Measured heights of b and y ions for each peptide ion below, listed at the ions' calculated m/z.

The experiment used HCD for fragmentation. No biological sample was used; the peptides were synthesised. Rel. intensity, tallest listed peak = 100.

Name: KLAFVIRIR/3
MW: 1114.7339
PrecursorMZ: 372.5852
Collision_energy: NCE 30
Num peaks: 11
175.119 16 y(1)
288.203 4 y(2)
328.732 4 y(5) 2+
402.266 12 y(6) 2+
414.776 2 b(7) 2+
437.785 72 y(7) 2+
494.327 100 y(8) 2+
557.388 3 y(4)
656.457 3 y(5)
803.525 2 y(6)
874.562 1 y(7)

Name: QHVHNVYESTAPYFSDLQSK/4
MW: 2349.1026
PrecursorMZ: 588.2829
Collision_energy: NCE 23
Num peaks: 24
234.145 7 y(2)
339.177 4 y(6) 2+
358.185 5 b(6) 2+
362.203 4 y(3)
412.711 24 y(7) 2+
455.218 9 b(12) 3+
475.287 11 y(4)
504.238 15 b(8) 2+
542.769 100 y(9) 2+
547.754 11 b(9) 2+
578.288 4 y(10) 2+
590.314 18 y(5)
598.278 13 b(10) 2+
633.797 31 b(11) 2+
677.346 71 y(6)
682.323 15 b(12) 2+
715.363 4 b(6)
763.855 22 b(13) 2+
824.415 62 y(7)
938.418 4 b(16) 2+
987.478 15 y(8)
1007.469 4 b(8)
1084.531 13 y(9)
1266.586 5 b(11)

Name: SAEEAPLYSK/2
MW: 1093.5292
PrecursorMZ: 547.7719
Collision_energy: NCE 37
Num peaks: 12
147.113 33 y(1)
159.076 86 b(2)
234.145 44 y(2)
288.119 20 b(3)
304.176 24 y(5) 2+
397.208 72 y(3)
417.162 4 b(4)
510.292 14 y(4)
607.345 100 y(5)
678.382 41 y(6)
807.425 20 y(7)
936.467 16 y(8)

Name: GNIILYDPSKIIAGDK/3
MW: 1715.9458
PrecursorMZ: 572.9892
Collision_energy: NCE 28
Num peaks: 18
147.113 3 y(1)
172.072 39 b(2)
285.156 30 b(3)
319.161 3 y(3)
390.198 4 y(4)
398.240 7 b(4)
464.777 24 y(9) 2+
503.282 2 y(5)
511.324 2 b(5)
522.290 11 y(10) 2+
603.822 37 y(11) 2+
616.366 2 y(6)
660.364 100 y(12) 2+
716.906 85 y(13) 2+
773.448 12 y(14) 2+
928.546 11 y(9)
1043.573 5 y(10)
1206.636 4 y(11)

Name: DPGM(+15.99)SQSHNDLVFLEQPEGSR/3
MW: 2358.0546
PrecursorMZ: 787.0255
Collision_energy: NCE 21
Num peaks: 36
175.119 3 y(1)
213.087 2 b(2)
270.108 2 b(3)
273.138 5 y(5) 2+
319.172 6 y(3)
337.167 3 y(6) 2+
401.688 4 y(7) 2+
417.144 4 b(4)
448.215 2 y(4)
458.230 8 y(8) 2+
485.688 2 b(9) 2+
531.764 28 y(9) 2+
543.201 17 b(10) 2+
545.268 100 y(5)
581.299 6 y(10) 2+
599.743 66 b(11) 2+
649.278 93 b(12) 2+
673.326 46 y(6)
722.812 66 b(13) 2+
779.354 54 b(14) 2+
802.369 75 y(7)
843.875 36 b(15) 2+
907.904 35 b(16) 2+
915.453 37 y(8)
970.368 2 b(9)
971.966 3 y(17) 2+
1045.484 4 y(18) 2+
1062.521 55 y(9)
1073.995 2 y(19) 2+
1161.590 11 y(10)
1198.479 9 b(11)
1274.674 3 y(11)
1297.548 23 b(12)
1444.616 5 b(13)
1557.700 2 b(14)
1686.743 2 b(15)

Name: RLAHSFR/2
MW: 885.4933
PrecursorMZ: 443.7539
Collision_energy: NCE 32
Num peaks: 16
175.119 100 y(1)
239.648 13 b(4) 2+
270.192 4 b(2)
273.643 4 y(4) 2+
283.164 22 b(5) 2+
322.187 11 y(2)
341.230 8 b(3)
356.698 12 b(6) 2+
365.703 9 y(6) 2+
409.219 14 y(3)
478.288 23 b(4)
546.278 14 y(4)
565.320 17 b(5)
617.315 45 y(5)
712.389 27 b(6)
730.399 51 y(6)

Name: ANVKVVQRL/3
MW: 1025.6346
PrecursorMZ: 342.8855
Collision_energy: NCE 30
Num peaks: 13
132.102 2 y(1)
186.087 13 b(2)
285.156 5 b(3)
288.203 12 y(2)
371.750 19 y(6) 2+
413.251 4 b(4)
416.262 49 y(3)
421.285 10 y(7) 2+
478.306 11 y(8) 2+
512.319 4 b(5)
515.330 70 y(4)
614.398 100 y(5)
742.493 29 y(6)

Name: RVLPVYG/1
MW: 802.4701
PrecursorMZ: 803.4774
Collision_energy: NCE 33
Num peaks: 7
239.103 33 y(2)
256.177 24 b(2)
338.171 10 y(3)
369.261 67 b(3)
435.224 100 y(4)
565.382 15 b(5)
728.445 39 b(6)